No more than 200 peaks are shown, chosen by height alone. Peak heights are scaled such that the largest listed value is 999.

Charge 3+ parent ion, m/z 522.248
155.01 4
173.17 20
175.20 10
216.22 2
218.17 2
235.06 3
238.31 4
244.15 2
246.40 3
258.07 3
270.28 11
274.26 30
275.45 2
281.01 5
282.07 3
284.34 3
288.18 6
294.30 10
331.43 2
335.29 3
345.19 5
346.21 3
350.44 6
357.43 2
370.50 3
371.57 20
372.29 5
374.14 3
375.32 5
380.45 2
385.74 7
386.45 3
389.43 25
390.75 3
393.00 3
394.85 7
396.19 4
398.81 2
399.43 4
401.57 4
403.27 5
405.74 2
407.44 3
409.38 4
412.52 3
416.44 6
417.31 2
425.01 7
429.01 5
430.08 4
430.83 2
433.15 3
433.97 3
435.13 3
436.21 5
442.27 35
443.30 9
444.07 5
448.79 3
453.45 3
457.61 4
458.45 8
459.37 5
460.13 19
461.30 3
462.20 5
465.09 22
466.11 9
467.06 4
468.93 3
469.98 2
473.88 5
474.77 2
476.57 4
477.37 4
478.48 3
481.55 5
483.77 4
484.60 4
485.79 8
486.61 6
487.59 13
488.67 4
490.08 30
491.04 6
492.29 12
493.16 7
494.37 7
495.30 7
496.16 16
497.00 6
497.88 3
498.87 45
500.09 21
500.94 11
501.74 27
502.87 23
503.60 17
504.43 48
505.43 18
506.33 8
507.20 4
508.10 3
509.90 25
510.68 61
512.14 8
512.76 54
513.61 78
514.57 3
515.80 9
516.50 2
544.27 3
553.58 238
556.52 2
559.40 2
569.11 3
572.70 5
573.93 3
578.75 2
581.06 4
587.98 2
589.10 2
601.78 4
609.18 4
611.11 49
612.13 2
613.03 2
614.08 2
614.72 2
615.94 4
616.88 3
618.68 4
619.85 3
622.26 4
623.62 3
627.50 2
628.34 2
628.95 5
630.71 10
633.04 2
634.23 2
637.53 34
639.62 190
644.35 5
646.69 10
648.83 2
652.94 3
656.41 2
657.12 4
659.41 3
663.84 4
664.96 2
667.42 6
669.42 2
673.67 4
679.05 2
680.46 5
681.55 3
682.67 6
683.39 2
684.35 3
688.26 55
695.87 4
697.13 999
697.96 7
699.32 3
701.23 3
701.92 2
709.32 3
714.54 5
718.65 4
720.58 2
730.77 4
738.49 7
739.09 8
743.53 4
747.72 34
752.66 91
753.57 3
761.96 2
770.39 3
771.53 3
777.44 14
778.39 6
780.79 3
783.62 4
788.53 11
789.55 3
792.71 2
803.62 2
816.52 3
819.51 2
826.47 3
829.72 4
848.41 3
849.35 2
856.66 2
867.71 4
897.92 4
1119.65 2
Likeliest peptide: ATDGDTRAPYNEVR
Match confidence: firm, 99%
Mods: none
Elemental formula: C64H101N21O25
Share of listed intensity explained: 57%
Cleavages seen: 7 of 13
Residues whose order the peaks leave open: T6-A8, P9-E12, V13-R14
Identified fragments:
697.13  y(12)^2
553.58  y(9)^2
639.62  y(11)^2
611.11  y(10)^2
498.87  y(13)^3
442.27  b(5)-H2O
747.72  y(13)^2
637.53  b(12)-H2O^2
274.26  y(2)
389.43  y(6)^2
465.09  y(12)^3
173.17  b(2)
443.30  b(5)-H2O 13C

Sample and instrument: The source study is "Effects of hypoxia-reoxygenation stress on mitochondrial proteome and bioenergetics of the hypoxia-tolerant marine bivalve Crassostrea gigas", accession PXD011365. Material from Magallana gigas was analysed. Peptides were generated by digestion with trypsin. MS/MS fragmentation: CID. MS2 resolution: low (0.5 m/z tolerance).